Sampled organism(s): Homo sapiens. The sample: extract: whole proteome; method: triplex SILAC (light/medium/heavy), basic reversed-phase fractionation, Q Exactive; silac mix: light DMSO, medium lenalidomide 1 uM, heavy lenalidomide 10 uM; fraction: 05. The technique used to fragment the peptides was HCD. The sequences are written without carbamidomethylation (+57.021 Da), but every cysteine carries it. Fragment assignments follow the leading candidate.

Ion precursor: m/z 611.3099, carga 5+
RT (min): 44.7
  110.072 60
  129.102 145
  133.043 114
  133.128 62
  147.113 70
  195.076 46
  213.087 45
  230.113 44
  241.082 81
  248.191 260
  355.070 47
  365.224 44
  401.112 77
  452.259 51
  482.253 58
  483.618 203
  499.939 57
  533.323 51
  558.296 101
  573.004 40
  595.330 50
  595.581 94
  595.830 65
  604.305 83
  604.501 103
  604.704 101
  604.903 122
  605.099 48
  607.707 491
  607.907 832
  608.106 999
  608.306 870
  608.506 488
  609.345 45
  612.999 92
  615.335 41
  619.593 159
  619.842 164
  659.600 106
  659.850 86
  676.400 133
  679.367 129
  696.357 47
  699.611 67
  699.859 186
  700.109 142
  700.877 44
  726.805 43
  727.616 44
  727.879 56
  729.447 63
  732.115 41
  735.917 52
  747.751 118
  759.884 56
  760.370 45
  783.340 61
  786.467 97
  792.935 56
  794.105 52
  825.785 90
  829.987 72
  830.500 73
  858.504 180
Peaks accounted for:
* 147.113 = y1 +K
* 452.259 = y7^2
* 558.296 = y9^2 +PD
* 679.367 = y12^2 +GGK
* 735.917 = y13^2 +I
* 747.751 = y20^3
* 825.785 = y22^3 +PH
* 129.102 = y1-H2O
* 241.082 = b2-NH3
* 401.112 = b3-NH3
* 726.805 = b12-NH3^2
* 783.340 = b13-NH3^2
* 230.113 = a2
* 607.707 = p-H2O^5
* 607.907 = p-NH3^5
* 110.072 = imm. H
* 133.043 = imm. C(cam)
* 608.106 = p-NH3^5 isotope
* 608.306 = p-NH3^5 2nd isotope
* 608.506 = p-NH3^5 3rd isotope
Matches:
1. QECCPHSTDRVVLIGGKPDRVVECIK | strong, 90%
Elemental formula: C127H214N40O41S3 | Share of listed intensity explained: 57% | Protein: Heterogeneous nuclear ribonucleoprotein K (HNRNPK, P61978) | Measured neutral mass: 3051.513 Da